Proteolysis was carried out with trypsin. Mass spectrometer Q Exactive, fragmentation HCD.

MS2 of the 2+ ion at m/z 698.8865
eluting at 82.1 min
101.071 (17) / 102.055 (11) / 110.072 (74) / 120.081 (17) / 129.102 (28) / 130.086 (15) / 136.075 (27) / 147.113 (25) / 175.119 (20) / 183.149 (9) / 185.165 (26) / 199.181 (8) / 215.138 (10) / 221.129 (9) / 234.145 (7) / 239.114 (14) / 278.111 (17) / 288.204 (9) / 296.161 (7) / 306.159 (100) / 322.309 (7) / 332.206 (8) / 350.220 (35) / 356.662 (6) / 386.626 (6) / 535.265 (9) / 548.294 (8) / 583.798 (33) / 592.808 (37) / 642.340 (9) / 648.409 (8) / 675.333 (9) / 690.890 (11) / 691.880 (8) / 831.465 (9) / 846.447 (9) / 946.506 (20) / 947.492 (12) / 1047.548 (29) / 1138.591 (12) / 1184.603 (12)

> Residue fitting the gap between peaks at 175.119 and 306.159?
The spacing of 131.040 matches methionine (M), whose residue mass is 131.040.

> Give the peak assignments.
y2 306.159
immonium H 110.072
y10^2 592.808
b3 350.220
y10-H2O^2 583.798
y9 1047.548
a2 185.165
y1 175.119
y8 946.506
int HT 239.114
y10 1184.603
y11^2 642.340
y7 831.465
b3-H2O 332.206

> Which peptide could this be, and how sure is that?
IVHTDALIIDMR
Probability correct: 99%

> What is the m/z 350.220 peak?
The ion b3 gives the peak at m/z 350.220; it corresponds to the first 3 residues (IVH), charge 1+.